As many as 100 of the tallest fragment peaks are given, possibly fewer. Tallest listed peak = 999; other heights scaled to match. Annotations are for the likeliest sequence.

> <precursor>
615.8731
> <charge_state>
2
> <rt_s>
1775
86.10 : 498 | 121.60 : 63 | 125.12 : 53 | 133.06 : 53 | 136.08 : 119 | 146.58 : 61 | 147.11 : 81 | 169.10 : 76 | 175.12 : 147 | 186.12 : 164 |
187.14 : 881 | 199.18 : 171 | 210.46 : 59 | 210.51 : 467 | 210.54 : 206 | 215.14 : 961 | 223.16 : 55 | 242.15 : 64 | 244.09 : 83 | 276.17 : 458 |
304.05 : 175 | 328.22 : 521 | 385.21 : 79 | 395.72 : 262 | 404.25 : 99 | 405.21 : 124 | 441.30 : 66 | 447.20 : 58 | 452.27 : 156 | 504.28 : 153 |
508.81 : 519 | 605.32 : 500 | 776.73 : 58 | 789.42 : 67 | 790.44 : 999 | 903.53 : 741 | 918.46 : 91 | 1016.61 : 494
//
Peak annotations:
* 175.12 = y(1)
* 790.44 = y(7)
* 395.72 = y(7)^2
* 903.53 = y(8)
* 452.27 = y(8)^2
* 1016.61 = y(9)
* 508.81 = y(9)^2
* 215.14 = b(2)
* 328.22 = b(3)
* 441.30 = b(4)
* 187.14 = a(2)
* 86.10 = L/I immonium
Possible sequences:
1) TLILRAGVTMR [high, 90%]
PTMs: none; Formula: C53H99N17O14S; Theoretical neutral mass: 1229.7278 Da; Precursor mass error: +3.1 ppm; Matched intensity: 63%; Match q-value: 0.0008; Measured neutral mass: 1229.732 Da

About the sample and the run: Enzymatic digestion was performed using trypsin. The measurements were made on Q Exactive HF.